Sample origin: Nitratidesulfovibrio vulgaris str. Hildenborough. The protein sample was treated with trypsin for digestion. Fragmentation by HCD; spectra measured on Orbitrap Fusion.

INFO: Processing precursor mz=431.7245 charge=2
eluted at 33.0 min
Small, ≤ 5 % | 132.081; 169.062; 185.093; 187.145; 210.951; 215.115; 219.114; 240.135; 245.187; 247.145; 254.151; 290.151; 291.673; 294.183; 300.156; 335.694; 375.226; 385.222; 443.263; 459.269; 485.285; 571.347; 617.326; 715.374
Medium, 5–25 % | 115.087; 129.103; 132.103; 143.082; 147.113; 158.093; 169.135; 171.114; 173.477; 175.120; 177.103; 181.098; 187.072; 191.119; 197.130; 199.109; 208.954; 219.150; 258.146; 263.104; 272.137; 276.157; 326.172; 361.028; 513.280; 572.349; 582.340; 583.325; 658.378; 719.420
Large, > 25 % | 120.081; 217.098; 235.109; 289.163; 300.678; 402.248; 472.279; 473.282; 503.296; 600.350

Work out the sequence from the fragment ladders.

Precursor: m/z 431.7245; charge: 2+; neutral mass: 861.434 Da.

With water plus a proton (19.018) as the starting point, the y ladder from the C-terminus reads:
y1 175.120: +156.102 = R
y? 289.163: +114.043 = tentatively N, or G + G
y? 402.248: +113.085 = L/I
y? 503.296: +101.048 = T
y? 600.350: +97.054 = P
y? 715.374: +115.024 = D
From the end of the y ladder to the whole peptide (MH+): 147.07 = F

So far the sequence reads FDPTL[114.043]R, with masses in place of the unread parts. Each L may be isoleucine.

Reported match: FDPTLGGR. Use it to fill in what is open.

114.043 = GG (calculated 114.043)
Calculated mass 861.434 Da; observed 861.434 Da.

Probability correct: 99%
Peaks accounted for: {"120.081": "immonium F", "158.093": "y1-NH3", "171.114": "internal-LG", "175.120": "y1", "181.098": "internal-PT-H2O", "199.109": "internal-PT", "215.115": "y2-NH3", "235.109": "a2", "263.104": "b2", "272.137": "y3-NH3", "289.163": "y3", "291.673": "y6-H2O²⁺", "300.678": "y6²⁺", "385.222": "y4-NH3", "402.248": "y4", "485.285": "y5-H2O", "503.296": "y5", "582.340": "y6-H2O", "583.325": "y6-NH3", "600.350": "y6", "715.374": "y7"}
Likely also present: AAFVPVEK [z=2] - b2 143.082, y1 147.113, y2 276.157, b3 290.151, y3 375.226, y4 472.279, y5 571.347